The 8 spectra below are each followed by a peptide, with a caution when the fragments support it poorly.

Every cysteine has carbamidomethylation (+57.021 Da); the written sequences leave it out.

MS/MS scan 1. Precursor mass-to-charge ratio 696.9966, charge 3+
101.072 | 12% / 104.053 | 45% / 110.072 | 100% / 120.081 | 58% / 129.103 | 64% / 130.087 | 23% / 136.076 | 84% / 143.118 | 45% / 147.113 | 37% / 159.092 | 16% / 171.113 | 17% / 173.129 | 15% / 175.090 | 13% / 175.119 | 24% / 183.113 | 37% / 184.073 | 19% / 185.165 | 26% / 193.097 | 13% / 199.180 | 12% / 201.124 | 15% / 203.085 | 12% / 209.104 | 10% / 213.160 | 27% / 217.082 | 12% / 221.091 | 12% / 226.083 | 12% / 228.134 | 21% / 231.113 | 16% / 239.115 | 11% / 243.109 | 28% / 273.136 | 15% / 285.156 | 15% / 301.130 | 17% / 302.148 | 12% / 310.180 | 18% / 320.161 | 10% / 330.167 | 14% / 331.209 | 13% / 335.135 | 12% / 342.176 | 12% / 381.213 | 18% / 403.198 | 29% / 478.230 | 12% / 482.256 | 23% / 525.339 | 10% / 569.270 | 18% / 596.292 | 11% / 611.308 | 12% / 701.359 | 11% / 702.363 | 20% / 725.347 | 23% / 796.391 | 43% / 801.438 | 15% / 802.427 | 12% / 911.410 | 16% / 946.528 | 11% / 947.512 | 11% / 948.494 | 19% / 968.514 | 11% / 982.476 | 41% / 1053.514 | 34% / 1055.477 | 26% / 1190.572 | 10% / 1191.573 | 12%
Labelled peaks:
| m/z | ion |
|---|---|
| 147.11 | y1 +K |
| 310.18 | y2 +Y |
| 381.21 | y3 +A |
| 482.26 | y4 +T |
| 611.31 | y5 +E |
| 725.35 | y6 +N |
| 796.39 | y7 +A |
| 911.41 | y8 +D |
| 1055.48 | y10 +GS |
| 171.11 | b2 +GL |
| 285.16 | b3 +N |
| 129.10 | y1-H2O |
| 130.09 | y1-NH3 |
| 143.12 | a2 |
| 302.15 | int FTA-H2O |
| 320.16 | int FTA |
| 342.18 | int NQV |
| 101.07 | imm(Q) |
| 104.05 | imm(M) |
| 120.08 | imm(F) |
| 136.08 | imm(Y) |
Rank 1: GLNQVFTAMAGSDANETAYK selected as M+1
Probability: 0.98
Chemical formula: C89H138N24O32S; Calculated monoisotopic mass: 2086.9630 Da; Species: Neurospora crassa; Neutral mass: 2087.968 Da (M+1 peak)

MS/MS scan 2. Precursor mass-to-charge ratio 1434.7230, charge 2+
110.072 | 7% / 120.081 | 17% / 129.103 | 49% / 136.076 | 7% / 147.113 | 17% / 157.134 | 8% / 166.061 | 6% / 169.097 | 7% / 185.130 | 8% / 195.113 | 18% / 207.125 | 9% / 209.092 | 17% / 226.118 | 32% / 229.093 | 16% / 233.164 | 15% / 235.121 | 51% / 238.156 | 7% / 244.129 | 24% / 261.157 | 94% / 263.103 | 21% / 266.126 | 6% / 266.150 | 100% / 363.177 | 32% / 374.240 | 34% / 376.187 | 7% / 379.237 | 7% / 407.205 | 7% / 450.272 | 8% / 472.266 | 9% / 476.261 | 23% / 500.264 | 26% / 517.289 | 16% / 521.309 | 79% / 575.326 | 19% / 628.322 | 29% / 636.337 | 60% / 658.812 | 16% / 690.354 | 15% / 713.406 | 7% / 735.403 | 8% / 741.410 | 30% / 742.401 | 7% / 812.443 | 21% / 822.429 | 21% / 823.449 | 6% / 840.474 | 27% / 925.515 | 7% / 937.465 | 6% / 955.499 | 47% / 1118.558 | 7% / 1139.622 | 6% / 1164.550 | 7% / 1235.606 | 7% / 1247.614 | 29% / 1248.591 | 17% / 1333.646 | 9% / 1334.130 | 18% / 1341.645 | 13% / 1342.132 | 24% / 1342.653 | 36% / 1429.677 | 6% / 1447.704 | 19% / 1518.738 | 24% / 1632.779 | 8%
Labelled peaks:
| m/z | ion |
|---|---|
| 147.11 | y1 +K |
| 261.16 | y2 +N |
| 374.24 | y3 +L |
| 521.31 | y4 +F |
| 636.34 | y5 +D |
| 735.40 | y6 +V |
| 822.43 | y7 +S |
| 1164.55 | y10 +NNN |
| 1235.61 | y11 +A |
| 1341.65 | y24++ |
| 185.13 | b2 +IA |
| 379.24 | b4 +PP |
| 450.27 | b5 +A |
| 812.44 | b8 +PHQ |
| 925.52 | b9 +I |
| 1139.62 | b11 +VD |
| 129.10 | y1-H2O |
| 244.13 | y2-NH3 |
| 157.13 | a2 |
| 266.15 | int APP |
| 363.18 | int PHQ |
| 376.19 | int DFL |
| 476.26 | int PHQI |
| 500.26 | int PPAPH |
| 628.32 | int PPAPHQ |
| 690.35 | int PHQIVD |
| 110.07 | imm(H) |
| 120.08 | imm(F) |
| 136.08 | imm(Y) |
Rank 1: IAPPAPHQIVDYESLANNNSVDFLNK selected as M+2
Probability: 0.98
Chemical formula: C128H196N34O41; Calculated monoisotopic mass: 2865.4297 Da; Species: Neurospora crassa; Neutral mass: 2867.431 Da (M+2 peak)

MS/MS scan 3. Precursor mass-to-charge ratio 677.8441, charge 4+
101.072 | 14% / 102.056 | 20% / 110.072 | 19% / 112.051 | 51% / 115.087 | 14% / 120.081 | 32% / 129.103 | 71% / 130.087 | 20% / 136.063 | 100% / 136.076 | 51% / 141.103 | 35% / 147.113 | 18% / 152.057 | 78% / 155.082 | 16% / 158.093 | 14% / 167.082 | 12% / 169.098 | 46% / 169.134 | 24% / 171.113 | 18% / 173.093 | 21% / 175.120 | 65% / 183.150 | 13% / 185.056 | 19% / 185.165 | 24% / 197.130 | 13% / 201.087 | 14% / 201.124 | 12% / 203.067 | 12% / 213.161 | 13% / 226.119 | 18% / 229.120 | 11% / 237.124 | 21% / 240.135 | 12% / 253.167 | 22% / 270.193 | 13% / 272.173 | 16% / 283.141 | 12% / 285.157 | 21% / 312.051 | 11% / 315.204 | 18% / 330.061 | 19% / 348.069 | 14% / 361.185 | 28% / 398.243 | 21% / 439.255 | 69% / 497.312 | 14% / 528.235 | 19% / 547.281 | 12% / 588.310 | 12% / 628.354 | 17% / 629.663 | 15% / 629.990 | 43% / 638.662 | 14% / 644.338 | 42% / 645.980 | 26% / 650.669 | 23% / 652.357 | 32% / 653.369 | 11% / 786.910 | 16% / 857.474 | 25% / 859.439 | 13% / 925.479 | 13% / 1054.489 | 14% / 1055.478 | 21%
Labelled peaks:
| m/z | ion |
|---|---|
| 147.11 | y1 +K |
| 315.20 | y3 +PA |
| 857.47 | y8 |
| 213.16 | b2 +IV |
| 398.24 | b4 +NA |
| 497.31 | b5 +V |
| 129.10 | y1-H2O |
| 130.09 | y1-NH3 |
| 201.12 | y2-NH3 |
| 185.17 | a2 |
| 102.06 | imm(E) |
Rank 1: IVNAVLPAVGGS[Phospho]VTNT[Phospho]PVPSKTEPAK selected as M+2
Probability: 0.30
Next best: IVNAVLPAVGGSVT[Phospho]NT[Phospho]PVPSKTEPAK selected as M+2 (confidence 0.15); IVNAVLPAVGGS[Phospho]VT[Phospho]NTPVPSKTEPAK selected as M+2 (confidence 0.10)
The doubt is over which residue is modified.
Neutral mass: 2707.347 Da (M+2 peak)

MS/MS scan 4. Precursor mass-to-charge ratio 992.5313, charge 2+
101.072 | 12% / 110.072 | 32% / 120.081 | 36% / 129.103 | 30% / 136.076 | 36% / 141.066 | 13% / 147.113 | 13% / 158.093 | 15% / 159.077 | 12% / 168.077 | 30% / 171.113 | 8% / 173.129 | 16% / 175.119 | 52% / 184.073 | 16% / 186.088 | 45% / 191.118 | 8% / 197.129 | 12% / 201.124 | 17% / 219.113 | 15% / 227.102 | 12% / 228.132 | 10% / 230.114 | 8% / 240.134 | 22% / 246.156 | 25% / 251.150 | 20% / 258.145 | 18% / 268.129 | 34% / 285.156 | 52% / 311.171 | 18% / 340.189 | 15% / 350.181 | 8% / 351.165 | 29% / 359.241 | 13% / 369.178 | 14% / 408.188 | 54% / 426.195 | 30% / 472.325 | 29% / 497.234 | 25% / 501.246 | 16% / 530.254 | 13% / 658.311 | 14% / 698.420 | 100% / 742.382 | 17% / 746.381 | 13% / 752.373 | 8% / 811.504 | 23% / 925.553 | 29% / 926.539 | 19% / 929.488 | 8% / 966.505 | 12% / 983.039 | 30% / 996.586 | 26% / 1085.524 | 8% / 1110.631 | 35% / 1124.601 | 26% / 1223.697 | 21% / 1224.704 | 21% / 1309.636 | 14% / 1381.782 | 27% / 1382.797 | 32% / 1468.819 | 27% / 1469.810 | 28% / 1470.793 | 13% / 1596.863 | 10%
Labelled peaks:
| m/z | ion |
|---|---|
| 175.12 | y1 +R |
| 246.16 | y2 +A |
| 359.24 | y3 +L |
| 472.33 | y4 +L |
| 698.42 | y6 +PE |
| 811.50 | y7 +L |
| 925.55 | y8 +N |
| 996.59 | y9 +A |
| 1110.63 | y10 +N |
| 1381.78 | y13 +GTL |
| 1468.82 | y14 +S |
| 1596.86 | y16 +GA |
| 186.09 | b2 +QG |
| 285.16 | b3 +V |
| 658.31 | b8 |
| 168.08 | b2-H2O |
| 268.13 | b3-NH3 |
| 369.18 | b4-NH3 |
| 426.20 | b5-NH3 |
| 497.23 | b6-NH3 |
| 101.07 | a1 |
| 158.09 | a2 |
| 141.07 | int TG-H2O |
| 159.08 | int TG |
| 173.13 | int VT-CO |
| 201.12 | int VT |
| 227.10 | int PE |
| 230.11 | int TGA |
| 240.13 | int GVT-H2O |
| 258.15 | int GVT |
| 340.19 | int LPE |
| 1382.80 | y13 isotope |
| 1469.81 | y14 isotope |
Rank 1: QGVTGASGTLNANLPELLAR selected as M+2
Probability: 0.99
Chemical formula: C84H144N26O29; Calculated monoisotopic mass: 1981.0593 Da; Species: Neurospora crassa; Neutral mass: 1983.048 Da (M+2 peak)

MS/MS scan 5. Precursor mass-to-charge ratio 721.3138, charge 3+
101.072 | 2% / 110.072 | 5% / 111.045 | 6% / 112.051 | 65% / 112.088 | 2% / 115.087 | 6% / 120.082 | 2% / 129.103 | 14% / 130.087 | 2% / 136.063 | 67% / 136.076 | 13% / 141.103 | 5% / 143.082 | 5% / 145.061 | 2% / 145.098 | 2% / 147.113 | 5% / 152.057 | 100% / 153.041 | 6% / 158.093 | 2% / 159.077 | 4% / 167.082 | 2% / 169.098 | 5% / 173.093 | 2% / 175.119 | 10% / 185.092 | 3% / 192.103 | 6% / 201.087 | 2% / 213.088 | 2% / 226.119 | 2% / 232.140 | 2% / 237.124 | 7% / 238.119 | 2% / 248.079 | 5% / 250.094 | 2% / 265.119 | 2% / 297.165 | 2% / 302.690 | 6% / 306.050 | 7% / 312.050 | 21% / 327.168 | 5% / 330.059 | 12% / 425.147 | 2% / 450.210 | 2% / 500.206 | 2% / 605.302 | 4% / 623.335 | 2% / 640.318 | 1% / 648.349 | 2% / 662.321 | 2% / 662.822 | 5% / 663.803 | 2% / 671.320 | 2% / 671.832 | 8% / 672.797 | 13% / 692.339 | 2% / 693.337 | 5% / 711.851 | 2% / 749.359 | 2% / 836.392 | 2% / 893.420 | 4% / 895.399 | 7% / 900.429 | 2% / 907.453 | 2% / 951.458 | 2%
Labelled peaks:
| m/z | ion |
|---|---|
| 175.12 | y1 +R |
| 232.14 | y2 +G |
| 605.30 | y6 |
| 692.34 | y7 +S |
| 749.36 | y8 +G |
| 836.39 | y9 +S |
| 893.42 | y10 +G |
| 265.12 | b2 +YT |
| 648.35 | b5 +LNR |
| 158.09 | y1-NH3 |
| 900.43 | y19-H3PO4++ |
| 237.12 | a2 |
| 101.07 | imm(Q) |
| 112.09 | imm(R-NH3) |
| 136.08 | imm(Y) |
Rank 1: YTLNRPGT[Phospho]GNN[Deamidated]GSGSGTSQGR
Probability: 0.75
Next best: YTLNRPGT[Phospho]GN[Deamidated]NGSGSGTSQGR (confidence 0.10)
Species: Neurospora crassa; Neutral mass: 2160.920 Da

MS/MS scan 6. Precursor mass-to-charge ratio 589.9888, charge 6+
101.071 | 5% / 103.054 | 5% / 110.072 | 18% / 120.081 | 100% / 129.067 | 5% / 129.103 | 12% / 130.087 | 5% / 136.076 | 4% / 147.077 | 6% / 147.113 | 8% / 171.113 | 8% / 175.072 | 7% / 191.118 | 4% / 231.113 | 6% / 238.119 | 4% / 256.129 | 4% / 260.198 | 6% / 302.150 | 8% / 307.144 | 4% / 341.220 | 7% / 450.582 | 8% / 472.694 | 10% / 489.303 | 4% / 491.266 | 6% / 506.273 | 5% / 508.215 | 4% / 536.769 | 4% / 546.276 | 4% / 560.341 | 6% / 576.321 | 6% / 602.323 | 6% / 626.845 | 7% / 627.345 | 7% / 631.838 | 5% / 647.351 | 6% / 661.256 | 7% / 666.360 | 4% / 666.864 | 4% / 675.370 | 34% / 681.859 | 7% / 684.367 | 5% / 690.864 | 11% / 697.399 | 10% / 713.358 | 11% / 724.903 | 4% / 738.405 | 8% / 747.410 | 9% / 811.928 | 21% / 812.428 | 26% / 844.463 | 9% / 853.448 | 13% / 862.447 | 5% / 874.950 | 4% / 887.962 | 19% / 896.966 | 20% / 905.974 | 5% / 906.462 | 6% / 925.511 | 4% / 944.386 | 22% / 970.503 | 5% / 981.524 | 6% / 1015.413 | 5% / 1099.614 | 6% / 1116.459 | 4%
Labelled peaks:
| m/z | ion |
|---|---|
| 147.11 | y1 +K |
| 260.20 | y2 +L |
| 489.30 | y4 +TQ |
| 560.34 | y5 +A |
| 697.40 | y6 +H |
| 844.46 | y7 +F |
| 981.52 | y8 +H |
| 491.27 | y8++ |
| 576.32 | y10++ +GL |
| 626.85 | y11++ +T |
| 675.37 | y12++ +P |
| 450.58 | y12+++ |
| 175.07 | b2 +SS |
| 602.32 | b6 |
| 1099.61 | b11 |
| 647.35 | b13++ +HG |
| 690.86 | b14++ +S |
| 747.41 | b15++ +L |
| 811.93 | b16++ +E |
| 862.45 | b17++ +T |
| 905.97 | b18++ +S |
| 129.10 | y1-H2O |
| 130.09 | y1-NH3 |
| 666.36 | y12-H2O++ |
| 666.86 | y12-NH3++ |
| 681.86 | b14-H2O++ |
| 738.41 | b15-H2O++ |
| 853.45 | b17-H2O++ |
| 896.97 | b18-H2O++ |
| 970.50 | b19-H2O++ |
| 147.08 | a2 |
| 171.11 | int GL |
| 238.12 | int PTG-H2O |
| 256.13 | int PTG |
| 506.27 | int PTGLH |
| 101.07 | imm(Q) |
| 110.07 | imm(H) |
| 120.08 | imm(F) |
| 627.35 | y11++ isotope |
| 812.43 | b16++ isotope |
Rank 1: SSASLRPLTVSHGSLETSFLIPTGLHFHATQLK selected as M+2
Probability: 0.99
Chemical formula: C159H254N44O47; Calculated monoisotopic mass: 3531.8838 Da; Species: Neurospora crassa; Neutral mass: 3533.889 Da (M+2 peak)

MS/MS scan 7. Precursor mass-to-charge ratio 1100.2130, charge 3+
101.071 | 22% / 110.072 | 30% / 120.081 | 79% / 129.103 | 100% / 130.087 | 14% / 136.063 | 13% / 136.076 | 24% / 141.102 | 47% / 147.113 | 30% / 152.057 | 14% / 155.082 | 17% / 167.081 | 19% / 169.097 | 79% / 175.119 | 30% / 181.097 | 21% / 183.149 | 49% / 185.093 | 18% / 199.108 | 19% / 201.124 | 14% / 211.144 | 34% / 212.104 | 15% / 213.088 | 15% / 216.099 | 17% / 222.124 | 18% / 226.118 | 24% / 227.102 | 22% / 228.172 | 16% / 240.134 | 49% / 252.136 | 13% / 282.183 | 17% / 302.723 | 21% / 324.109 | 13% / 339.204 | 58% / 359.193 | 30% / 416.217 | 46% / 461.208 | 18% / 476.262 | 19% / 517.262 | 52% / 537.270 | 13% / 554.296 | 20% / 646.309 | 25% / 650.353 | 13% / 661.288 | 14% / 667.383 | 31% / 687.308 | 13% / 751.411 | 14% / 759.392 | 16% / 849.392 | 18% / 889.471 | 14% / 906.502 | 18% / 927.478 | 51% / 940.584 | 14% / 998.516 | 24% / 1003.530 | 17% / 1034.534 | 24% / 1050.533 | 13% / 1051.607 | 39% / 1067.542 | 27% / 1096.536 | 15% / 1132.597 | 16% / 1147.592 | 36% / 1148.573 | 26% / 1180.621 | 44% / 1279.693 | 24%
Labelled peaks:
| m/z | ion |
|---|---|
| 147.11 | y1 +K |
| 359.19 | y3 +PD |
| 416.22 | y4 +G |
| 517.26 | y5 +T |
| 646.31 | y6 +E |
| 759.39 | y7 +L |
| 927.48 | y9 +PA |
| 998.52 | y10 +A |
| 169.10 | b2 +AP |
| 240.13 | b3 +A |
| 906.50 | b9 |
| 1132.60 | b11 +PE |
| 129.10 | y1-H2O |
| 130.09 | y1-NH3 |
| 1067.54 | y11-H3PO4 |
| 1180.62 | y12-H3PO4 |
| 1279.69 | y13-H3PO4 |
| 1034.53 | y20-H3PO4++ |
| 1147.59 | y22-H3PO4++ |
| 222.12 | b3-H2O |
| 889.47 | b9-NH3 |
| 141.10 | a2 |
| 155.08 | int GP |
| 167.08 | int PS-H2O |
| 183.15 | int PL-CO |
| 185.09 | int PS |
| 199.11 | int PE-CO |
| 211.14 | int PL |
| 213.09 | int PD |
| 216.10 | int TN |
| 227.10 | int PE |
| 228.17 | int KV |
| 282.18 | int APL |
| 339.20 | int PLQ |
| 554.30 | int PLQTN |
| 661.29 | int PSFEAE |
| 101.07 | imm(Q) |
| 120.08 | imm(F) |
Rank 1: APAPLQTNLPEPSFEAEKVLS[Phospho]APALETGPDK selected as M+1
Probability: 0.99
Chemical formula: C144H230N35O51P; Calculated monoisotopic mass: 3296.6218 Da; Species: Neurospora crassa; Neutral mass: 3297.617 Da (M+1 peak)

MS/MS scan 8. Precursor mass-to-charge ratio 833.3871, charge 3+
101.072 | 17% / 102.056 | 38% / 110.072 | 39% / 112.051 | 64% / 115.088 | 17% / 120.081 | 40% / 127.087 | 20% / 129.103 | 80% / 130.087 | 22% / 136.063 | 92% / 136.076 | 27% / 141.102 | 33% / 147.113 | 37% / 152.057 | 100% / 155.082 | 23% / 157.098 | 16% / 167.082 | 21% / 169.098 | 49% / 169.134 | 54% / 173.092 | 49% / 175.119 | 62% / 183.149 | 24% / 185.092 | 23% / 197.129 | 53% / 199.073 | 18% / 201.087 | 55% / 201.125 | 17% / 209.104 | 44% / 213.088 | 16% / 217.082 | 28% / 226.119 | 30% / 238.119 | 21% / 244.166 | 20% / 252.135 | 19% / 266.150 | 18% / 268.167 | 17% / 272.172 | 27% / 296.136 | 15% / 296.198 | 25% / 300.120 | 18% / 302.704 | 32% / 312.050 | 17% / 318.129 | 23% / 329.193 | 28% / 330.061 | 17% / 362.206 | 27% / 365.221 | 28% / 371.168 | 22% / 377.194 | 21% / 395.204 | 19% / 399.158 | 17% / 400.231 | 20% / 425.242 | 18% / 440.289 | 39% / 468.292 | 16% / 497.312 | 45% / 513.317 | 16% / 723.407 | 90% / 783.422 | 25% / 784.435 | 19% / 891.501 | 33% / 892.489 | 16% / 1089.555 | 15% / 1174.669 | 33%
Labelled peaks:
| m/z | ion |
|---|---|
| 147.11 | y1 +K |
| 440.29 | y4 +PPV |
| 497.31 | y5 +G |
| 723.41 | y7 +PE |
| 362.21 | y7++ |
| 891.50 | y9 +PA |
| 201.09 | b2 +AE |
| 129.10 | y1-H2O |
| 130.09 | y1-NH3 |
| 1089.56 | y11-H3PO4 |
| 399.16 | b4-H2O |
| 173.09 | a2 |
| 252.14 | int GPP |
| 266.15 | int PAP |
| 268.17 | int APV |
| 296.20 | int PVV |
| 300.12 | int SET-H2O |
| 318.13 | int SET |
| 365.22 | int PAPV |
| 425.24 | int PVVE |
| 102.06 | imm(E) |
Rank 1: AESETPAPVVEAEES[Phospho]PAPEGPPVK selected as M+1
Probability: 0.80
Next best: AESET[Phospho]PAPVVEAEESPAPEGPPVK selected as M+1 (confidence 0.05)
The doubt is over which residue is modified.
Species: Neurospora crassa; Neutral mass: 2497.139 Da (M+1 peak)

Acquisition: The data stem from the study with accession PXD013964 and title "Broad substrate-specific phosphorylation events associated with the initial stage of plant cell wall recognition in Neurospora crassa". The sample analysed here came from Neurospora crassa. Protein digestion was performed with trypsin. The data come from Q Exactive.